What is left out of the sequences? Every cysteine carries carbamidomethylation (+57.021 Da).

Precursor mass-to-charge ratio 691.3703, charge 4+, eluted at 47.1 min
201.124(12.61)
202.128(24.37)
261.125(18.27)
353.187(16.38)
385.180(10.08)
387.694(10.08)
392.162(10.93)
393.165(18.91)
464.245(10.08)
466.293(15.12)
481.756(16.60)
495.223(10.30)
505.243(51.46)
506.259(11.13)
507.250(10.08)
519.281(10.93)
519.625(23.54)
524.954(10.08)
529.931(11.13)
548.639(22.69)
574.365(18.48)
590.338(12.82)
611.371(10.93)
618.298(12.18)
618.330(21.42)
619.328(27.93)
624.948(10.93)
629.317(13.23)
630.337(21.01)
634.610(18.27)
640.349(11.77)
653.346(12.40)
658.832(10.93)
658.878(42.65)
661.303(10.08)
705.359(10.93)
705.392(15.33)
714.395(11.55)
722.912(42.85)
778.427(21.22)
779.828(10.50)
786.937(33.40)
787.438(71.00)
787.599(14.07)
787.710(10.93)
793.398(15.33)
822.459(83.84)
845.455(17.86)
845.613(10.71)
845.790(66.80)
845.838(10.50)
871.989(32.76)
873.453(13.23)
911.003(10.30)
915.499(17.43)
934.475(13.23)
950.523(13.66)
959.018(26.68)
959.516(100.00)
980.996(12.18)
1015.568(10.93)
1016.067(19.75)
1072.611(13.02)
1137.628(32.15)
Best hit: DIPYMLISSVAQQGLTDLKDKLWK - very likely
Modified residues: none
Formula: C126H204N30O37S
Calculated monoisotopic mass: 2761.4724 Da
Mass error: -7.4 ppm
Identified fragments:
201.124 → a2
385.180 → int. AQQG
392.162 → int. PYM
505.243 → int. IPYM
524.954 → y13(3+)
548.639 → y14(3+)
574.365 → y4
618.330 → int. PYMLI
658.878 → y11(2+)
705.359 → int. PYMLIS
714.395 → y12-NH3(2+)
722.912 → y12(2+)
778.427 → y13-NH3(2+)
786.937 → y13(2+)
822.459 → y14(2+)
845.455 → y22(3+)
871.989 → y15(2+)
915.499 → y16(2+)
950.523 → y17-NH3(2+)
959.018 → y17(2+)
1015.568 → y18(2+)
1016.067 → y18(2+) 13C
1137.628 → y20(2+)

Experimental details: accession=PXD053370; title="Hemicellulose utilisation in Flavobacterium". Sample organism: Flavobacterium sp. F52. Sample conditions: strain: DSM2064 (UW101); material: whole cells; medium: minimal A medium with glucose. Protein cleavage by trypsin. Data were collected on Orbitrap Fusion.